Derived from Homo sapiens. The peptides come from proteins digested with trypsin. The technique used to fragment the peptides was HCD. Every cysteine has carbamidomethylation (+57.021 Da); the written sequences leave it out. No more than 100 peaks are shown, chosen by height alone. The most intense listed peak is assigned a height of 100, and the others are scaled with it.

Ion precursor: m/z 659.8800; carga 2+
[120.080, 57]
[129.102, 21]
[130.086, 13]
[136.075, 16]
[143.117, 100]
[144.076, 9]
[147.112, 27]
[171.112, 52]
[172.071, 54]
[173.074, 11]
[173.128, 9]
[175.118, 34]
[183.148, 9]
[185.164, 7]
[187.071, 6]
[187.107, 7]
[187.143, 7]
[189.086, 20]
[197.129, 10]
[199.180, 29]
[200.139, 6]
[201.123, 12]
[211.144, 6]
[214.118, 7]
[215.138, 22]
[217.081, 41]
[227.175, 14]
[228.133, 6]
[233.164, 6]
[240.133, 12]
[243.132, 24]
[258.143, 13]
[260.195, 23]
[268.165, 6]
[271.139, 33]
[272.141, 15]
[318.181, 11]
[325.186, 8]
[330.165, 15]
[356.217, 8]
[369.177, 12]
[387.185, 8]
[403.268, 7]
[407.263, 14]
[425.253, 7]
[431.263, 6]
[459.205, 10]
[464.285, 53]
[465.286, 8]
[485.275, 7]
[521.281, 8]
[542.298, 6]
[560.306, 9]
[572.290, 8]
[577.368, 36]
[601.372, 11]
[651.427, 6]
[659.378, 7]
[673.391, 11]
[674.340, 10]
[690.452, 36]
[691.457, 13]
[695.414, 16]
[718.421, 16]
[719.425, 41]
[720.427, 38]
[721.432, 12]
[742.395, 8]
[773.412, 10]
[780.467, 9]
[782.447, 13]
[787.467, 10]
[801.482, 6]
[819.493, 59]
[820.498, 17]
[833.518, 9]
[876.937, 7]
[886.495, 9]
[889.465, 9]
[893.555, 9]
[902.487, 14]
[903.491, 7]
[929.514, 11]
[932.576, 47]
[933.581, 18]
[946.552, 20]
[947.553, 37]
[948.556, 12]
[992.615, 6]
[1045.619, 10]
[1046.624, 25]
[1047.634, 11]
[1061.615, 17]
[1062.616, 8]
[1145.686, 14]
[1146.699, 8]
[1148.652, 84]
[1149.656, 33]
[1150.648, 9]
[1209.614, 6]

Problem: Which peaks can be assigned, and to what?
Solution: 147.112 is y1 +K, 260.195 is y2 +I, 407.263 is y3 +F, 464.285 is y4 +G, 577.368 is y5 +L, 690.452 is y6 +L, 819.493 is y7 +E, 932.576 is y8 +L, 1061.615 is y9 +E, 1148.652 is y10 +S, 171.112 is b2 +AV, 258.143 is b3 +S, 387.185 is b4 +E, 742.395 is b7 +LEL, 129.102 is y1-H2O, 130.086 is y1-NH3, 801.482 is y7-H2O, 240.133 is b3-H2O, 369.177 is b4-H2O, 143.117 is a2, 187.107 is int VS, 189.086 is int SE-CO, 199.180 is int LL-CO, 215.138 is int EL-CO, 217.081 is int SE, 227.175 is int LL, 243.132 is int EL, 318.181 is int LGF, 330.165 is int SEL, 356.217 is int LEL, 431.263 is int LLGF, 459.205 is int SELE, 120.080 is imm F, 465.286 is y4+i, 691.457 is y6+i, 820.498 is y7+i, 933.581 is y8+i, 1062.616 is y9+i, 1149.656 is y10+i

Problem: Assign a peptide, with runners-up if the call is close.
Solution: AVSELELLGFIK
Match probability: 0.99

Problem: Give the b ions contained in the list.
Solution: b2, b3, b4 and b7.

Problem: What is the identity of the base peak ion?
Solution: m/z 143.117 corresponds to a2, i.e. the first 2 residues (AV), charge 1+, minus CO.

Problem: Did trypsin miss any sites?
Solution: No.

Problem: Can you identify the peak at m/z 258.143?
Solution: What appears at m/z 258.143 is b3, namely the first 3 residues (AVS), charge 1+.